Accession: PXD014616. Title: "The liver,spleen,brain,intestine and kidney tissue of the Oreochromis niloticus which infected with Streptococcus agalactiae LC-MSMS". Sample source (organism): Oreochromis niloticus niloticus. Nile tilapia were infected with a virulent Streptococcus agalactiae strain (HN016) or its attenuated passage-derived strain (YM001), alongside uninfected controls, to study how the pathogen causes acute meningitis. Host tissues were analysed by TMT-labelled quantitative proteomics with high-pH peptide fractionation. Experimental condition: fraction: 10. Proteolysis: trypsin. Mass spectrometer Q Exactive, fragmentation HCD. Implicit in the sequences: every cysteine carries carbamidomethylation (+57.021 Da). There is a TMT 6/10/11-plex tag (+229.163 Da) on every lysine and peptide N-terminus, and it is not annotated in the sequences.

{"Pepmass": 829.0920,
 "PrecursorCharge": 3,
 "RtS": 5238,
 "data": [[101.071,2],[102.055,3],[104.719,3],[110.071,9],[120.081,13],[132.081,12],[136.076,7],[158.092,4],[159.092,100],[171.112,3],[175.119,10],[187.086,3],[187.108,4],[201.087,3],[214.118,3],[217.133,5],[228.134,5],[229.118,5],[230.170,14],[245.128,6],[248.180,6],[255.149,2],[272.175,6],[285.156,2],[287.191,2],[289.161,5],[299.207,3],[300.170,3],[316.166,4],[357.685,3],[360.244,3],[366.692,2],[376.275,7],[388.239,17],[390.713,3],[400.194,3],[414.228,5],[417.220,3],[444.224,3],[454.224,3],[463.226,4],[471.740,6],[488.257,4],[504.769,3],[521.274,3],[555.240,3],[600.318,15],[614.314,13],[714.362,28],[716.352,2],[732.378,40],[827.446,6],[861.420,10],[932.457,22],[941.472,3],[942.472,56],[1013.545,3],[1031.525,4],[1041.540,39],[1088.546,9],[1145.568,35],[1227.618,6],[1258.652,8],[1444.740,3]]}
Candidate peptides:
- GTPDNIDVWLGGVAEPFAQGGR [high]
Modifications: only the fixed ones
Calculated monoisotopic mass: 2484.2600 Da
Backbone bonds with an ion: 18 of 21
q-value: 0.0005
Protein's organism: Oreochromis niloticus
Residues the ladder does not order: P3-D4, P16-F17
Peaks accounted for: 101.07 immonium Q | 102.06 immonium E | 120.08 immonium F | 158.09 y1-NH3 | 159.09 immonium W | 171.11 int LG | 175.12 y1 | 201.09 int AE | 214.12 int GGV | 217.13 int PF-CO | 228.13 int NI | 229.12 int ID | 230.17 tag ion | 245.13 int PF | 272.18 int WL-CO | 285.16 int GGVA | 287.19 b1 | 289.16 y3 | 300.17 int WL | 316.17 int PFA | 360.24 a2 | 366.69 y7 2+ | 388.24 b2 | 400.19 y4-NH3 | 417.22 y4 | 444.22 int PFAQ | 488.26 y5 | 555.24 int PDNID | 600.32 b4 | 714.36 b5 | 732.38 y7 | 827.45 b6 | 861.42 y8 | 932.46 y9 | 942.47 b7 | 1013.55 a8 | 1031.53 y10 | 1041.54 b8 | 1088.55 y11 | 1145.57 y12 | 1227.62 b9 | 1258.65 y13 | 1444.74 y14